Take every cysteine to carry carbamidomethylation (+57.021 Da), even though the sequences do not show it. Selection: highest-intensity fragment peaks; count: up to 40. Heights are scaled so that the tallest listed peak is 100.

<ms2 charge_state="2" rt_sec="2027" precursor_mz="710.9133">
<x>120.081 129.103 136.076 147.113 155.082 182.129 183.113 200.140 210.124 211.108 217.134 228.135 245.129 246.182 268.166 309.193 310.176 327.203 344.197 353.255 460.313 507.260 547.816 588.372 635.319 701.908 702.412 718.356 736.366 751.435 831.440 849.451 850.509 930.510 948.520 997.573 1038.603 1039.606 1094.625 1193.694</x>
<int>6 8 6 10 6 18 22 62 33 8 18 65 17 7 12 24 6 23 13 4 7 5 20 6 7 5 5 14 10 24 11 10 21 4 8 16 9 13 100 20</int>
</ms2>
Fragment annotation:
imm. F	120.081
y1-H2O	129.103
imm. Y	136.076
y1	147.113
a2	200.140
b2-H2O	210.124
b2-NH3	211.108
int(PF-CO)	217.134
b2	228.135
int(PF)	245.129
y2	246.182
b3-H2O	309.193
b3-NH3	310.176
b3	327.203
int(VPF)	344.197
y4	460.313
int(PFVY)	507.260
y9++	547.816
y5	588.372
int(PFVYQ)	635.319
p-H2O++	701.908
p-H2O++ isotope	702.412
int(PFVYQT)	736.366
y6	751.435
y7	850.509
y8	997.573
y9	1094.625
y10	1193.694
Likeliest peptide: QVVPFVYQTIVK (firm)
Precursor error: -0.4 ppm | Backbone bonds with an ion: 9 of 11 | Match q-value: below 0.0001 | Measured neutral mass: 1419.812 Da | Stretches of unproven order: Q1-V2, T9-I10

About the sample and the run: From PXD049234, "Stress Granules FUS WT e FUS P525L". Material from Homo sapiens was analysed. The sample: material: stress granule immunoprecipitate; genotype: FUS P525L; treatment: anti-GFP pull-down (GFP-G3BP1); stress: sodium arsenite 0.5 mM. Digestion was done with trypsin. Instrument: Orbitrap Exploris 480, HCD.